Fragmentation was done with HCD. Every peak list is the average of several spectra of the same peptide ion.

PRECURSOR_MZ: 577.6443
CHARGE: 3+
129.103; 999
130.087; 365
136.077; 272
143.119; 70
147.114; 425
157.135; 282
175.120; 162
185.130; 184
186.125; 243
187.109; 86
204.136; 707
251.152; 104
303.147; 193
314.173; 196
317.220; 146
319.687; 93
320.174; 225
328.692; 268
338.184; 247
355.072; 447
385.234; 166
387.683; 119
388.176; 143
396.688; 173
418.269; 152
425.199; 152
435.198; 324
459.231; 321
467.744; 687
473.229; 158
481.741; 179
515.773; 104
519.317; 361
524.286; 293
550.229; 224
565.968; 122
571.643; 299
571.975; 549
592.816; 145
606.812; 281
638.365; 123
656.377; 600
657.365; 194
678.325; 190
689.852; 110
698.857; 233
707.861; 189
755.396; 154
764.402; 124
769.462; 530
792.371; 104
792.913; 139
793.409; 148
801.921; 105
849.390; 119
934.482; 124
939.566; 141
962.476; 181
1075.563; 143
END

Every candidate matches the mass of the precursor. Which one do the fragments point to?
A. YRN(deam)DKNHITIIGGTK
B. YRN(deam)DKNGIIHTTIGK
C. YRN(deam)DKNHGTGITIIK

Answer: B, YRN(deam)DKNGIIHTTIGK.

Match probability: 95%
Fragment assignments: 129.103 y1-H2O, 130.087 y1-NH3, 136.077 imm(Y), 147.114 y1, 186.125 y2-H2O, 187.109 y2-NH3, 204.136 y2, 251.152 int. IH, 303.147 b2-NH3, 317.220 y3, 319.687 y6-H2O 2+, 320.174 b2, 328.692 y6 2+, 385.234 y7 2+, 387.683 b6-H2O 2+, 388.176 b6-NH3 2+, 396.688 b6 2+, 418.269 y4, 425.199 b7 2+, 435.198 b3, 473.229 b8-NH3 2+, 481.741 b8 2+, 519.317 y5, 550.229 b4, 571.643 prec-H2O 3+, 571.975 prec-NH3 3+, 606.812 b10 2+, 638.365 y6-H2O, 656.377 y6, 678.325 b5, 698.857 b12-H2O 2+, 707.861 b12 2+, 755.396 b13-H2O 2+, 764.402 b13 2+, 769.462 y7, 792.371 b6, 792.913 b14 2+, 793.409 b14 2+ M+1, 849.390 b7, 934.482 a8, 939.566 y9, 962.476 b8, 1075.563 b9